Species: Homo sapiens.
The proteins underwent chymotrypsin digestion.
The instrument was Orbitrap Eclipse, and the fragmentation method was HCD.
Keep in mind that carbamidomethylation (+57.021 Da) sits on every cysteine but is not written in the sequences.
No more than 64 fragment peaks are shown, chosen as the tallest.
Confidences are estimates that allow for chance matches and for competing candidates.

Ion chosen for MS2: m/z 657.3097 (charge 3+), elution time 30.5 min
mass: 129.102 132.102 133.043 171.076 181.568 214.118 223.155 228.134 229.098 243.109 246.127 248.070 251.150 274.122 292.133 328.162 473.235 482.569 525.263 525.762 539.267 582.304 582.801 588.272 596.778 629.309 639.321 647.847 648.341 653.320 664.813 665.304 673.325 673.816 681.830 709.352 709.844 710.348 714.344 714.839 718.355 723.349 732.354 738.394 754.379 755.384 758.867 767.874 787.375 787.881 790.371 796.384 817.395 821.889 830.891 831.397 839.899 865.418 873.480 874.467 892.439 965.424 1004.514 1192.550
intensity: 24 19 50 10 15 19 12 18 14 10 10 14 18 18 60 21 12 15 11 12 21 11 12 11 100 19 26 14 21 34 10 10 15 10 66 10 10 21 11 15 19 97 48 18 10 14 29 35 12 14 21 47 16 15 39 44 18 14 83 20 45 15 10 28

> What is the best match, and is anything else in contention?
{"VQGNERAHGQDLGTAGSCL": 0.99}

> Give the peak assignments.
b11++ 596.78
b14-H2O++ 723.35
b13++ 681.83
y2 292.13
C(cam) immonium 133.04
b14++ 732.35
b16++ 796.38
b8 892.44
b17-NH3++ 831.40
b17-H2O++ 830.89
b15++ 767.87
b12++ 653.32
b15-H2O++ 758.87
b11 1192.55
b10++ 539.27
y1 132.10
b2 228.13
b17++ 839.90
y2-H2O 274.12
b13-NH3++ 673.33
b16-NH3++ 787.88
int SC 248.07
b7 755.38
b16-H2O++ 787.38
b11-NH3++ 588.27

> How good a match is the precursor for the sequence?
Error 0.0 ppm vs. calculated m/z 657.3097.

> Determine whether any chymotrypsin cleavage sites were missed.
1 left uncut: after L12.

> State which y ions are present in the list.
y1 and y2.

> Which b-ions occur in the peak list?
b2, b7, b8, b10, b11, b12, b13, b14, b15, b16 and b17.